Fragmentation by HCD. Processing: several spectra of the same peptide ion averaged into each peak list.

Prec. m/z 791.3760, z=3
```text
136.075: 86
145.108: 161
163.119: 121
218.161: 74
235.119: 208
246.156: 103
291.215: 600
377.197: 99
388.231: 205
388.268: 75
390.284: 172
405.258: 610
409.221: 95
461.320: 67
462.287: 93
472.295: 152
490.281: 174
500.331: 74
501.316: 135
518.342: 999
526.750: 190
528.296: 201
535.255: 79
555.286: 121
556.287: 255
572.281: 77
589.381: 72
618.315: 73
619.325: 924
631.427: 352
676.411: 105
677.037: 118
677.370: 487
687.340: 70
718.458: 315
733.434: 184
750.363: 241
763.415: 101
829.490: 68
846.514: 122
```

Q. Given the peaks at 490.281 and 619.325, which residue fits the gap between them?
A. The gap is 129.044, which matches glutamate (E), residue mass 129.043.

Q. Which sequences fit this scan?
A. (+144.10)-TMLEMNGNEDSC(+57.02)QSIINK(+144.10)
Reliability: confident, 99%

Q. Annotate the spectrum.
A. 291.22 y1, 405.26 y2, 518.34 y3, 631.43 y4, 718.46 y5, 846.51 y6, 246.16 b1, 377.20 b2, 490.28 b3, 619.33 b4, 750.36 b5, 388.23 y2-NH3, 500.33 y3-H2O, 501.32 y3-NH3, 829.49 y6-NH3, 218.16 a1, 462.29 a3, 145.11 whole tag

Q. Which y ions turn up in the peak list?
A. y1, y2, y3, y4, y5 and y6.

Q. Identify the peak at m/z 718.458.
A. The ion y5 accounts for m/z 718.458: the last 5 residues (SIINK), charge 1+.